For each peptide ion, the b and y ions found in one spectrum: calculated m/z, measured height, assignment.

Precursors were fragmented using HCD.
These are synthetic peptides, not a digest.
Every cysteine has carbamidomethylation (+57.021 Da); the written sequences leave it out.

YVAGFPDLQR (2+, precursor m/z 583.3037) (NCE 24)
<pre>
175.119 [0.01] y1
263.139 [0.45] b2
314.674 [0.05] y5++
334.176 [0.09] b3
388.208 [0.03] y6++
391.198 [0.04] b4
416.262 [0.04] y3
452.238 [0.06] y8++
501.772 [0.02] y9++
531.289 [0.01] y4
538.266 [0.08] b5
628.341 [0.60] y5
775.410 [0.08] y6
832.431 [0.28] y7
903.468 [1.00] y8
1002.537 [0.03] y9
</pre>

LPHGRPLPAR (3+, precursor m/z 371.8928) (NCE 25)
<pre>
175.119 [0.05] y1
211.144 [0.06] b2
281.166 [0.02] b5++
329.693 [0.01] b6++
343.209 [0.06] y3
348.203 [0.01] b3
383.738 [0.34] y7++
452.267 [1.00] y8++
500.794 [0.78] y9++
553.346 [0.06] y5
</pre>

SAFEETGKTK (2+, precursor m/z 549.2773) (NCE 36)
<pre>
147.113 [0.50] y1
159.076 [0.51] b2
248.160 [0.21] y2
306.145 [0.19] b3
376.255 [0.14] y3
396.709 [0.07] y7++
433.277 [0.29] y4
470.243 [0.27] y8++
534.325 [0.56] y5
663.367 [1.00] y6
792.410 [0.98] y7
939.478 [0.59] y8
</pre>

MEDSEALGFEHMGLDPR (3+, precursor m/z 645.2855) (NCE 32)
<pre>
175.119 [0.07] y1
261.090 [0.09] b2
272.172 [1.00] y2
376.117 [0.04] b3
557.304 [0.02] y5
688.345 [0.02] y6
825.404 [0.02] y7
954.446 [0.01] y8
1158.536 [0.02] y10
</pre>

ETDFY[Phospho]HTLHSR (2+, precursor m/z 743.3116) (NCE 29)
<pre>
175.119 [0.36] y1
262.151 [0.58] y2
346.124 [0.14] b3
399.210 [0.66] y3
497.219 [0.34] y7++
512.294 [0.39] y4
570.753 [1.00] y8++
613.342 [0.73] y5
628.266 [0.87] y9++
678.790 [0.69] y10++
750.401 [0.99] y6
974.329 [0.12] b7
993.430 [0.49] y7
1255.526 [0.17] y9
</pre>

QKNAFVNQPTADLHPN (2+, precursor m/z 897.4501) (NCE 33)
<pre>
133.061 [0.04] y1
230.114 [1.00] y2
257.161 [0.08] b2
367.172 [0.26] y3
371.204 [0.15] b3
442.241 [0.07] b4
480.257 [0.16] y4
589.309 [0.08] b5
595.283 [0.06] y5
666.321 [0.07] y6
688.378 [0.05] b6
767.368 [0.07] y7
782.897 [0.03] b14++
802.421 [0.07] b7
831.423 [0.03] b15++
833.421 [0.04] y15++
864.421 [0.59] y8
930.479 [0.09] b8
992.480 [0.05] y9
1106.522 [0.28] y10
1205.591 [0.20] y11
1314.644 [0.03] b12
1352.659 [0.14] y12
1423.696 [0.08] y13
1427.728 [0.04] b13
1537.739 [0.11] y14
1564.787 [0.03] b14
</pre>

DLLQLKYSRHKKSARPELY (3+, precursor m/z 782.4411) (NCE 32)
<pre>
182.081 [0.09] y1
229.118 [0.66] b2
295.165 [0.02] y2
342.202 [0.31] b3
470.261 [0.14] b4
482.267 [0.02] y8++
521.261 [0.04] y4
546.314 [0.06] y9++
559.322 [0.05] b9++
583.345 [0.04] b5
614.844 [0.07] y10++
627.851 [0.02] b10++
691.899 [0.17] b11++
692.894 [0.07] y11++
736.410 [0.21] y12++
748.399 [0.04] y6
755.946 [0.06] b12++
799.462 [0.02] b13++
817.942 [0.67] y13++
835.431 [0.17] y7
874.503 [0.04] b7
881.989 [0.91] y14++
913.031 [0.04] b15++
938.531 [1.00] y15++
963.526 [0.24] y8
1002.560 [0.82] y16++
1026.079 [0.02] b17++
1059.103 [0.26] y17++
1082.621 [0.02] b18++
1091.621 [0.04] y9
1228.680 [0.07] y10
</pre>

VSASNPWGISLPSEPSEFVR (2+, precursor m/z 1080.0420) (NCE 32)
<pre>
175.119 [0.06] y1
187.108 [0.02] b2
258.145 [0.01] b3
274.187 [0.02] y2
345.177 [0.01] b4
421.256 [0.05] y3
459.220 [0.04] b5
550.298 [0.01] y4
556.273 [0.02] b6
637.330 [0.03] y5
734.383 [0.37] y6
742.352 [0.03] b7
799.373 [0.04] b8
850.936 [0.05] y15++
863.426 [0.03] y7
912.457 [0.04] b9
950.458 [0.04] y8
951.473 [0.01] y17++
999.489 [0.01] b10
1030.508 [0.04] y19++
1047.510 [1.00] y9
1160.595 [0.15] y10
1247.627 [0.59] y11
1360.711 [0.12] y12
1417.732 [0.32] y13
1603.812 [0.07] y14
1700.864 [0.18] y15
</pre>

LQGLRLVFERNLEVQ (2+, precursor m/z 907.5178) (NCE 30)
<pre>
147.076 [0.30] y1
242.150 [0.22] b2
246.145 [0.28] y2
299.171 [0.16] b3
375.187 [0.03] y3
412.255 [0.03] b4
568.357 [0.17] b5
606.864 [0.21] b10++
663.886 [0.16] b11++
681.441 [0.03] b6
701.894 [0.03] y11++
720.428 [0.08] b12++
758.416 [0.33] y6
780.509 [0.13] b7
784.949 [1.00] b13++
786.946 [0.10] y13++
834.483 [0.50] b14++
850.976 [0.02] y14++
887.458 [0.09] y7
927.577 [0.05] b8
1034.526 [0.14] y8
1056.620 [0.22] b9
1133.595 [0.09] y9
1246.679 [0.11] y10
</pre>

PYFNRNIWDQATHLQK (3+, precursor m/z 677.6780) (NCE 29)
<pre>
147.113 [0.44] y1
261.123 [0.30] b2
275.171 [0.11] y2
388.255 [0.11] y3
396.693 [0.15] b6++
453.235 [0.11] b7++
525.314 [0.11] y4
546.275 [0.07] b8++
563.786 [0.07] y9++
603.788 [0.22] b9++
626.362 [0.15] y5
667.817 [0.11] b10++
677.349 [1.00] y11++
678.336 [0.63] b5
697.399 [0.19] y6
703.336 [0.07] b11++
792.379 [0.11] b6
812.421 [0.11] y13++
822.389 [0.11] b13++
825.458 [0.15] y7
878.931 [0.07] b14++
885.955 [0.81] y14++
905.463 [0.22] b7
940.485 [0.26] y8
942.961 [0.11] b15++
967.487 [0.48] y15++
1091.542 [0.04] b8
1126.564 [0.11] y9
1206.569 [0.07] b9
</pre>

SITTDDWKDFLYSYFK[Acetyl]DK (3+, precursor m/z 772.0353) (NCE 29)
<pre>
147.113 [0.13] y1
201.123 [0.66] b2
262.140 [0.18] y2
302.171 [0.06] b3
432.245 [0.41] y3
496.740 [0.07] y7++
579.314 [0.51] y4
742.377 [0.47] y5
748.377 [0.08] y11++
829.409 [1.00] y6
841.417 [0.20] y12++
956.444 [0.17] y14++
992.472 [0.97] y7
1006.967 [0.19] y15++
1057.491 [1.00] y16++
1062.474 [0.17] b9
1105.556 [0.16] y8
1209.542 [0.28] b10
1252.625 [0.13] y9
1322.626 [0.19] b11
1367.652 [0.24] y10
1495.747 [0.06] y11
</pre>

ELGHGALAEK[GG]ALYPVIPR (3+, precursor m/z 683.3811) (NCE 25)
<pre>
272.172 [0.10] y2
291.192 [0.12] y5++
372.724 [0.07] y6++
385.256 [0.03] y3
437.214 [0.03] b4
484.324 [0.03] y4
494.236 [0.01] b5
560.791 [0.08] b10++
565.273 [0.06] b6
581.377 [1.00] y5
585.853 [0.05] y9++
596.309 [0.13] b11++
650.375 [0.02] y10++
652.852 [0.19] b12++
678.357 [0.14] b7
685.893 [0.01] y11++
734.383 [0.24] b13++
744.440 [0.49] y6
749.394 [0.11] b8
782.910 [0.02] b14++
806.464 [0.02] y14++
832.444 [0.02] b15++
857.524 [0.26] y7
874.994 [0.01] y15++
878.437 [0.18] b9
888.986 [0.03] b16++
903.505 [0.03] y16++
928.561 [0.17] y8
1120.575 [0.02] b10
1191.612 [0.02] b11
1304.696 [0.03] b12
1467.759 [0.02] b13
</pre>

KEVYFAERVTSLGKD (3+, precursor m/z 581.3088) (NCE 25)
<pre>
693.357 [0.40] y12++
712.383 [0.20] b12++
740.893 [0.60] b13++
742.891 [0.60] y13++
807.412 [1.00] y14++
</pre>

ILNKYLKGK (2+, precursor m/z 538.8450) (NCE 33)
<pre>
147.113 [0.12] y1
204.134 [0.48] y2
227.175 [0.40] b2
332.229 [0.31] y3
341.218 [0.10] b3
368.739 [0.06] y6++
425.761 [0.45] y7++
445.313 [0.28] y4
469.313 [0.07] b4
482.303 [0.62] y8++
608.377 [0.66] y5
632.377 [0.23] b5
736.472 [0.36] y6
745.461 [0.12] b6
850.515 [1.00] y7
873.556 [0.02] b7
930.577 [0.04] b8
963.599 [0.31] y8
</pre>